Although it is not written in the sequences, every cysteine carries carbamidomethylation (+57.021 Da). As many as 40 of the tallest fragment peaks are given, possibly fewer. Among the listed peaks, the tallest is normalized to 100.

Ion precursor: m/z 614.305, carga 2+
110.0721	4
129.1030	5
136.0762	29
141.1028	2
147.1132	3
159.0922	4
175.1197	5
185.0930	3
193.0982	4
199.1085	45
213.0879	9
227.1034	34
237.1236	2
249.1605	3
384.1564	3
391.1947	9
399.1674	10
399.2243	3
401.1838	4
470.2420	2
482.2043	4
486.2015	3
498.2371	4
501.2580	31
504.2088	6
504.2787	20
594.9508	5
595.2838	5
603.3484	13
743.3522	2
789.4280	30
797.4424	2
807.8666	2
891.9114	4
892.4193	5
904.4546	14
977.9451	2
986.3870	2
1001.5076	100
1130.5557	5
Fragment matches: 175.1197: y1; 391.1947: y3; 504.2787: y4; 603.3484: y5; 789.4280: y6; 904.4546: y7; 1001.5076: y8; 501.2580: y8^2; 1130.5557: y9; 227.1034: b2; 199.1085: a2; 185.0930: internal PD-28; 213.0879: internal PD; 399.1674: internal PDW; 401.1838: internal DWV; 498.2371: internal PDWV; 159.0922: imm. W
Ranking:
#1 PEPDWVLSER [confident]
Mods: none
Formula: C55H82N14O18
Theoretical neutral mass: 1226.5932 Da
Residues the ladder does not order: S8-E9

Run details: Sample origin: Homo sapiens. Note that fragmentation was by HCD.